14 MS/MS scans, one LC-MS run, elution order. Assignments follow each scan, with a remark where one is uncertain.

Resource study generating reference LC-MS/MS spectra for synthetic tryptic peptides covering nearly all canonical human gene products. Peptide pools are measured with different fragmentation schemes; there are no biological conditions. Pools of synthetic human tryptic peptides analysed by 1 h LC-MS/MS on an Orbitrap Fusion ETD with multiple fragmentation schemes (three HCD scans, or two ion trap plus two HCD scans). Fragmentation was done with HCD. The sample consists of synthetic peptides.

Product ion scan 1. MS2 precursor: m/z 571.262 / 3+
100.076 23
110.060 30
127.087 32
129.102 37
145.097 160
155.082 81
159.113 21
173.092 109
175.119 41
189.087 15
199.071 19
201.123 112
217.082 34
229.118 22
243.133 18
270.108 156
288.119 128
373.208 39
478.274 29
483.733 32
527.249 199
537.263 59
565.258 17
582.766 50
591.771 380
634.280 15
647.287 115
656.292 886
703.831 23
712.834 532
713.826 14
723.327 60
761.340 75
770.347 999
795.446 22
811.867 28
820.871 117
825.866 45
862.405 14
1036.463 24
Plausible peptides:
1. ATDIEESSRGESSTSR (99%)
Ion assignments:
mz,ion
175.12,y1
537.26,y5
723.33,y7
483.73,y9^2+
527.25,y10^2+
591.77,y11^2+
656.29,y12^2+
712.83,y13^2+
770.35,y14^2+
820.87,y15^2+
173.09,b2
288.12,b3
862.41,y8-NH3
1036.46,y10-NH3
582.77,y11-H2O^2+
647.29,y12-H2O^2+
703.83,y13-H2O^2+
761.34,y14-H2O^2+
811.87,y15-H2O^2+
155.08,b2-H2O
270.11,b3-H2O
145.10,a2
565.26,precursor-H2O^3+
189.09,internal ST
199.07,internal TD-H2O
201.12,internal DI-CO
217.08,internal TD
229.12,internal DI
243.13,internal IE

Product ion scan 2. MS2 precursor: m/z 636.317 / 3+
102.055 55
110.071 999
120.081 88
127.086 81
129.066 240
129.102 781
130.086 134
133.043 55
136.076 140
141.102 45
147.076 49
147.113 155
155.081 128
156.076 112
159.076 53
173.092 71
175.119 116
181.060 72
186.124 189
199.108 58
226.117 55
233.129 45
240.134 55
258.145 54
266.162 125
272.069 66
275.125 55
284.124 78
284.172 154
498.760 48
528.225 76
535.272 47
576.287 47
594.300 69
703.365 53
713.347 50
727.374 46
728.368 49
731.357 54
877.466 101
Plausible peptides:
1. EC[Carbamidomethyl]GKAFSLHTQLNHHK (90%)
Ion assignments:
mz,ion
147.11,y1
284.17,y2
535.27,y4
877.47,y7
129.10,y1-H2O
130.09,y1-NH3
266.16,y2-H2O
498.76,y8-H2O^2+
272.07,b2-H2O
528.23,b5-H2O
102.06,a1
110.07,immonium H
120.08,immonium F
133.04,immonium C(cam)

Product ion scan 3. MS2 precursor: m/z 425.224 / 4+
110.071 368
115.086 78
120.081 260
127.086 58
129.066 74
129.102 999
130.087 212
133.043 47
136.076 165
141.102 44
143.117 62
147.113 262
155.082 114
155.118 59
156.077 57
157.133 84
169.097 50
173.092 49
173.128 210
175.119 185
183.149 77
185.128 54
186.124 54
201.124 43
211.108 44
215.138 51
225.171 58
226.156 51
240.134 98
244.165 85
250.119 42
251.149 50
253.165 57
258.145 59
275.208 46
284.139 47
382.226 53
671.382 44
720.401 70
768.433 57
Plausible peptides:
1. TC[Carbamidomethyl]AALPGGLHSTRQTK (60%)
Ion assignments:
mz,ion
147.11,y1
720.40,y6
129.10,y1-H2O
130.09,y1-NH3
110.07,immonium H
133.04,immonium C(cam)

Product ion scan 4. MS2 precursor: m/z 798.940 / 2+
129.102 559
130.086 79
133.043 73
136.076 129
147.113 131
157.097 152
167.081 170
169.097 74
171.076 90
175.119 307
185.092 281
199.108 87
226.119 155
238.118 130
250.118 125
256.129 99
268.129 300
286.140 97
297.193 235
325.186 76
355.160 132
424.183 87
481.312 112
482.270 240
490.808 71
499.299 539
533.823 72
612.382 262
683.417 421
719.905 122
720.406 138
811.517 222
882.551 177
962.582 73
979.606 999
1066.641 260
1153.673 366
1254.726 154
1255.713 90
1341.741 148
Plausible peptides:
1. GTPSTSSPAKALPQVR (99%)
Ion assignments:
mz,ion
175.12,y1
499.30,y4
612.38,y5
683.42,y6
811.52,y7
882.55,y8
979.61,y9
1066.64,y10
533.82,y10^2+
1153.67,y11
1254.73,y12
1341.74,y13
719.91,y14^2+
256.13,b3
482.27,y4-NH3
962.58,y9-NH3
238.12,b3-H2O
157.10,internal PS-CO
167.08,internal PS-H2O
169.10,internal PA
185.09,internal PS
199.11,internal TP
226.12,internal PQ
268.13,internal TPS-H2O
286.14,internal TPS
297.19,internal PAK
325.19,internal PQV
481.31,internal PAKAL
720.41,y14^2+ isotope

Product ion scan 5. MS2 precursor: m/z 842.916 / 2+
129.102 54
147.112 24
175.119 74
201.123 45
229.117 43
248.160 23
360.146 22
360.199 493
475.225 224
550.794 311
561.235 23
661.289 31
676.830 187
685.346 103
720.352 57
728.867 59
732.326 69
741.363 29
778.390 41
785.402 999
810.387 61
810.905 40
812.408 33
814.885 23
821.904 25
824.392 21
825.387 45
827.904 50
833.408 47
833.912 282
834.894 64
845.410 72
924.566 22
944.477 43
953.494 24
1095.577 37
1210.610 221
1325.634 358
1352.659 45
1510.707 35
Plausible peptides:
1. DLSPGDRVLAADDQGR (99%)
Ion assignments:
mz,ion
175.12,y1
360.20,y3
475.23,y4
661.29,y6
732.33,y7
845.41,y8
944.48,y9
550.79,y10^2+
685.35,y13^2+
728.87,y14^2+
785.40,y15^2+
229.12,b2
1095.58,b11
1210.61,b12
1325.63,b13
1510.71,b15
1352.66,y13-NH3
676.83,y13-NH3^2+
720.35,y14-NH3^2+
201.12,a2
833.91,precursor-H2O^2+

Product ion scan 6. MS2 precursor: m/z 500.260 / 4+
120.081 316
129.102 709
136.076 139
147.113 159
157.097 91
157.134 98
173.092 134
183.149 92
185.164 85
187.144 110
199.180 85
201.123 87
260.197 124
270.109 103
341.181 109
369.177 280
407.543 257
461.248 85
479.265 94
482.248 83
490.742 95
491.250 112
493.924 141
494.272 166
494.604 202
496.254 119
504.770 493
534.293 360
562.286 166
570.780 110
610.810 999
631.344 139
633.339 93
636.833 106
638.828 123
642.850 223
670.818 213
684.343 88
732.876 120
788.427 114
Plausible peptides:
1. KEYIPFPDHRPDQISR (90%)
Ion assignments:
mz,ion
504.77,y8^2+
562.29,y9^2+
610.81,y10^2+
407.54,y10^3+
684.34,y11^2+
732.88,y12^2+
534.29,b4
631.34,b5
496.25,y8-NH3^2+
201.12,internal IS
120.08,immonium F
136.08,immonium Y

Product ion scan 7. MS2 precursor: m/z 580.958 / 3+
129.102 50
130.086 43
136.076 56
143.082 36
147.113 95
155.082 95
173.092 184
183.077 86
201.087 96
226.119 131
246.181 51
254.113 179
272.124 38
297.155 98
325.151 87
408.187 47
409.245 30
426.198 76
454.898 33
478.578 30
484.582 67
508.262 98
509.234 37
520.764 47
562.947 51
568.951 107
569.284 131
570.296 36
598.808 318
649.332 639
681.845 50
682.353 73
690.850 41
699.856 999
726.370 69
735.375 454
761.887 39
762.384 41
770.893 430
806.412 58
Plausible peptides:
1. EAAATTGVSRDLC[Carbamidomethyl]YVK (99%)
Ion assignments:
mz,ion
147.11,y1
246.18,y2
409.25,y3
682.35,y5
520.76,y8^2+
570.30,y9^2+
598.81,y10^2+
649.33,y11^2+
699.86,y12^2+
735.38,y13^2+
770.89,y14^2+
806.41,y15^2+
201.09,b2
272.12,b3
129.10,y1-H2O
130.09,y1-NH3
690.85,y12-H2O^2+
726.37,y13-H2O^2+
761.89,y14-H2O^2+
762.38,y14-NH3^2+
183.08,b2-H2O
254.11,b3-H2O
325.15,b4-H2O
426.20,b5-H2O
173.09,a2
143.08,internal AA
136.08,immonium Y

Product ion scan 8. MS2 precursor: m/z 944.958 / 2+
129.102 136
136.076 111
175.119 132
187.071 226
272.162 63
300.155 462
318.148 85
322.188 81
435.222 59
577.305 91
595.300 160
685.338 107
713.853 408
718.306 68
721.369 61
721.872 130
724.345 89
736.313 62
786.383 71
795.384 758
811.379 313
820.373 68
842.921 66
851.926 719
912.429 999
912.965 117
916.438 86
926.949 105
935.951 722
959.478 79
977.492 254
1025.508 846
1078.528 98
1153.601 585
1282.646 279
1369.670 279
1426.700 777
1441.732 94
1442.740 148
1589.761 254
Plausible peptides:
1. GELYGSEKLTSEC[Carbamidomethyl]IFR (99%)
Ion assignments:
mz,ion
175.12,y1
322.19,y2
595.30,y4
724.35,y5
811.38,y6
912.43,y7
1025.51,y8
1153.60,y9
577.31,y9^2+
1282.65,y10
1369.67,y11
685.34,y11^2+
1426.70,y12
713.85,y12^2+
1589.76,y13
795.38,y13^2+
851.93,y14^2+
187.07,b2
300.16,b3
736.31,b7
977.49,b9
786.38,y13-H2O^2+
842.92,y14-H2O^2+
718.31,b7-H2O
959.48,b9-H2O
272.16,a3
935.95,precursor-H2O^2+
136.08,immonium Y

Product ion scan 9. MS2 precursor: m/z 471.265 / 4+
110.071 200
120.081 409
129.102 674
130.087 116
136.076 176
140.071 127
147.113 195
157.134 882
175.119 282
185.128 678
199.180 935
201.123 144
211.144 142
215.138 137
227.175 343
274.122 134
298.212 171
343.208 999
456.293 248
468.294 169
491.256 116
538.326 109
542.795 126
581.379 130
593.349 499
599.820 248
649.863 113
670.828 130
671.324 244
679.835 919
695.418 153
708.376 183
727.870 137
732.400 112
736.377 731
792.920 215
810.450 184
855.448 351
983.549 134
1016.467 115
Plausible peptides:
1. LALIIC[Carbamidomethyl]NTKFDHLPAR (99%)
Ion assignments:
mz,ion
175.12,y1
343.21,y3
456.29,y4
593.35,y5
708.38,y6
855.45,y7
983.55,y8
542.80,y9^2+
599.82,y10^2+
679.84,y11^2+
736.38,y12^2+
491.26,y12^3+
792.92,y13^2+
185.13,b2
298.21,b3
670.83,y11-H2O^2+
671.32,y11-NH3^2+
727.87,y12-NH3^2+
157.13,a2
199.18,internal LI-CO
211.14,internal LP
227.18,internal LI
274.12,internal IC[Carbamidomethyl]
110.07,immonium H
120.08,immonium F

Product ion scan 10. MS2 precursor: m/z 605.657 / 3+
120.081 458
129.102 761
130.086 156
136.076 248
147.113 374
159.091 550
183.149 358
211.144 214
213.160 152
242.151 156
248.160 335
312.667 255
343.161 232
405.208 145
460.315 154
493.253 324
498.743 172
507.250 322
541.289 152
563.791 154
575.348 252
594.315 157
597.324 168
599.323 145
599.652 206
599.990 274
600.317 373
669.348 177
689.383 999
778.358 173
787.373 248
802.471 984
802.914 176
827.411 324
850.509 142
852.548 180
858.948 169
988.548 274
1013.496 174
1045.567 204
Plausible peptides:
1. GKHAFQTGWLNDLVTK (99%)
Ion assignments:
mz,ion
147.11,y1
248.16,y2
460.32,y4
575.35,y5
689.38,y6
802.47,y7
988.55,y8
1045.57,y9
541.29,b5
669.35,b6
827.41,b8
1013.50,b9
507.25,b9^2+
563.79,b10^2+
129.10,y1-H2O
130.09,y1-NH3
405.21,b8-H2O^2+
498.74,b9-NH3^2+
599.65,precursor-H2O^3+
213.16,internal LV
343.16,internal LND
120.08,immonium F
159.09,immonium W
599.99,precursor-H2O^3+ isotope

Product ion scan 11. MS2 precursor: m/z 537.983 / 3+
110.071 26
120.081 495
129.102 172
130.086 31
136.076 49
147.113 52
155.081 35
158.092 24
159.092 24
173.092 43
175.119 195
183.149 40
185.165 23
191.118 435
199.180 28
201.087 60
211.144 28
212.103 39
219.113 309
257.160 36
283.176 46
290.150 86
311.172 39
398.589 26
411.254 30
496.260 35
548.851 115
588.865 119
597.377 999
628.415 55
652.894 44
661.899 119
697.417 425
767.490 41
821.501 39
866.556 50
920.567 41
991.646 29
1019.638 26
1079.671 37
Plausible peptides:
1. AFAEPGGVVRAALVVR (90%)
Ion assignments:
mz,ion
175.12,y1
628.42,y6
548.85,y11^2+
597.38,y12^2+
661.90,y13^2+
697.42,y14^2+
219.11,b2
290.15,b3
158.09,y1-NH3
257.16,y2-NH3
767.49,y7-NH3
866.56,y8-NH3
1079.67,y11-NH3
588.87,y12-NH3^2+
652.89,y13-H2O^2+
191.12,a2
155.08,internal PG
173.09,internal AE-CO
201.09,internal AE
212.10,internal PGG
311.17,internal PGGV
120.08,immonium F

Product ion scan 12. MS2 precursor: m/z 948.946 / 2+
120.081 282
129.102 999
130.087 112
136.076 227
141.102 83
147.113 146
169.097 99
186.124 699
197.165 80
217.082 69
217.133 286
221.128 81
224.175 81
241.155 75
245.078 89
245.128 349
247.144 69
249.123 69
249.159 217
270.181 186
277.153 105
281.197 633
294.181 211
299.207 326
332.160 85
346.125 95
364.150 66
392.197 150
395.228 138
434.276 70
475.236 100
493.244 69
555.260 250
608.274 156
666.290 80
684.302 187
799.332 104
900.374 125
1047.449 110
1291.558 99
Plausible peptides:
1. GKLYGSPFFTDEC[Carbamidomethyl]TFK (99%)
Ion assignments:
mz,ion
147.11,y1
294.18,y2
395.23,y3
555.26,y4
684.30,y5
799.33,y6
900.37,y7
1047.45,y8
1291.56,y10
186.12,b2
299.21,b3
129.10,y1-H2O
130.09,y1-NH3
277.15,y2-NH3
666.29,y5-H2O
169.10,b2-NH3
281.20,b3-H2O
217.08,internal TD
217.13,internal PF-CO
221.13,internal FT-CO
245.08,internal DE
245.13,internal PF
249.12,internal FT
332.16,internal SPF
346.13,internal TDE
364.15,internal FTD
392.20,internal PFF
493.24,internal PFFT
608.27,internal PFFTD
120.08,immonium F
136.08,immonium Y

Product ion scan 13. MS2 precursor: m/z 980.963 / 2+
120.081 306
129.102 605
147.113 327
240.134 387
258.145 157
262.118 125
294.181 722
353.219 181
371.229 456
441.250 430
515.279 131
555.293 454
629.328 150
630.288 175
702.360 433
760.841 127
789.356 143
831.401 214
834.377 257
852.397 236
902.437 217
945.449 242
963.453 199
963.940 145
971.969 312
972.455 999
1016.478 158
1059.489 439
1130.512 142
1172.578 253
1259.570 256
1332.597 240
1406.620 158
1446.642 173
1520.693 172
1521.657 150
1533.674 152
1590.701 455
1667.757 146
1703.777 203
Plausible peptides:
1. KEIGSNC[Carbamidomethyl]LNNEFNFFK (99%)
Ion assignments:
mz,ion
147.11,y1
294.18,y2
441.25,y3
555.29,y4
702.36,y5
831.40,y6
945.45,y7
1059.49,y8
1172.58,y9
1332.60,y10
1446.64,y11
1533.67,y12
1590.70,y13
1703.78,y14
852.40,y14^2+
258.15,b2
371.23,b3
515.28,b5
629.33,b6
789.36,b7
902.44,b8
1016.48,b9
1130.51,b10
1259.57,b11
630.29,b11^2+
1406.62,b12
1520.69,b13
760.84,b13^2+
1667.76,b14
834.38,b14^2+
129.10,y1-H2O
240.13,b2-H2O
353.22,b3-H2O
971.97,precursor-H2O^2+
972.46,precursor-NH3^2+
262.12,internal FN
120.08,immonium F

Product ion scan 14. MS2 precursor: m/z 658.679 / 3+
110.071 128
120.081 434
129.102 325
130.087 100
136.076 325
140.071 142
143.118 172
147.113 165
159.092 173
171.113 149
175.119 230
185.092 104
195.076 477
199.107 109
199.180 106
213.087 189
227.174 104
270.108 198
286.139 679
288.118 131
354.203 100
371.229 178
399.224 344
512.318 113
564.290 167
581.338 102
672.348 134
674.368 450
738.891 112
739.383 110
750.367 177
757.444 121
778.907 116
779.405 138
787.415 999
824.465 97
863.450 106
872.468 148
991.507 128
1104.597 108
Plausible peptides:
1. ETGLPESRIQLWFQNR (99%)
Ion assignments:
mz,ion
175.12,y1
564.29,y4
750.37,y5
863.45,y6
991.51,y7
1104.60,y8
674.37,y10^2+
738.89,y11^2+
787.42,y12^2+
872.47,y14^2+
288.12,b3
779.41,b13^2+
778.91,y12-NH3^2+
213.09,b2-H2O
270.11,b3-H2O
143.12,internal GL-CO
171.11,internal GL
120.08,immonium F
159.09,immonium W